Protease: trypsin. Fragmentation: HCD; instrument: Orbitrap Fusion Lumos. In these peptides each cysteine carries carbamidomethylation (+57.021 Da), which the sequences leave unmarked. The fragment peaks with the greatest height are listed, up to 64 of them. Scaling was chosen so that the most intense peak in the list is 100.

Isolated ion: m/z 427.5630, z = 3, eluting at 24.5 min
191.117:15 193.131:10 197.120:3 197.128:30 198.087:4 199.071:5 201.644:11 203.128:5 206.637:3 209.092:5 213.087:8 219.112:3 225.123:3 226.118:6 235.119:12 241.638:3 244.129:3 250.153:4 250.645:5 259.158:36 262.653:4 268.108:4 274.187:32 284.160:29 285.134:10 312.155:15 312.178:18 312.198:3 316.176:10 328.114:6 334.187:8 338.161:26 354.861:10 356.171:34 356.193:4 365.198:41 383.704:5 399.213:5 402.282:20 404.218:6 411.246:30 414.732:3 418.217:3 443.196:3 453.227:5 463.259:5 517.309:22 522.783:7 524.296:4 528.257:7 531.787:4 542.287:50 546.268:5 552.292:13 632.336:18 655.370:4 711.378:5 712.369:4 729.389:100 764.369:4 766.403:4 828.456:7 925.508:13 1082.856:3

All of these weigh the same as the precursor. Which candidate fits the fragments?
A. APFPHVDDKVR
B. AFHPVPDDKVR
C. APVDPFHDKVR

Option B. Matched b and y ions by option: 7 for A, 18 for B and 6 for C.

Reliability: 0.99
Fragment assignments: 274.187: y2 | 402.282: y3 | 201.644: y3^2 | 517.309: y4 | 259.158: y4^2 | 632.336: y5 | 729.389: y6 | 365.198: y6^2 | 828.456: y7 | 414.732: y7^2 | 925.508: y8 | 463.259: y8^2 | 531.787: y9^2 | 354.861: y9^3 | 219.112: b2 | 356.171: b3 | 453.227: b4 | 552.292: b5 | 764.369: b7 | 193.131: y3-NH3^2 | 250.153: y4-H2O^2 | 250.645: y4-NH3^2 | 711.378: y6-H2O | 356.193: y6-H2O^2 | 522.783: y9-H2O^2 | 338.161: b3-H2O | 191.117: a2 | 524.296: a5 | 197.128: int PV | 213.087: int PD | 235.119: int HP | 244.129: int DK | 285.134: int FH | 312.155: int VPD | 328.114: int PDD | 334.187: int HPV